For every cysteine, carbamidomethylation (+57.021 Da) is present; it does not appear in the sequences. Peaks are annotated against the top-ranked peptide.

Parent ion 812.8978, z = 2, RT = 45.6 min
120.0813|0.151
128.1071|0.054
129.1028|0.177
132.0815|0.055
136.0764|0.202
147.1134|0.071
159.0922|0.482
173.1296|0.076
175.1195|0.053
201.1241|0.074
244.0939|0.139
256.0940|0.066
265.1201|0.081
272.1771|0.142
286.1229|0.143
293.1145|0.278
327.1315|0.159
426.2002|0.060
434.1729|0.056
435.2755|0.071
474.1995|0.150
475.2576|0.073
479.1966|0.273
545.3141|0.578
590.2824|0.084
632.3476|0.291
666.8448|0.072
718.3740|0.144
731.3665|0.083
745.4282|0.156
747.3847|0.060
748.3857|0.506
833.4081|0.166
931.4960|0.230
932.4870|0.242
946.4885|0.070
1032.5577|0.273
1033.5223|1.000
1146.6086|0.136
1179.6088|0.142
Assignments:
147.1134 y1
475.2576 y5
590.2824 y6
718.3740 y7
833.4081 y8
946.4885 y9
1033.5223 y10
1146.6086 y11
666.8448 y12^2
731.3665 y13^2
293.1145 b2
479.1966 b3
129.1028 y1-H2O
201.1241 y2-NH3
265.1201 a2
136.0764 imm. Y
159.0922 imm. W
Plausible peptides:
  YEWISIDKDEAGAK (confidence 99%)
Share of listed intensity explained: 47%
Bonds covered: 10 of 13
From protein: Phosphatidylinositol 3,4,5-trisphosphate 5-phosphatase 2 (INPPL1, O15357)
Species: Homo sapiens
Residues whose order the peaks leave open: E10-A13

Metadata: Derived from Homo sapiens. Fragmentation = HCD.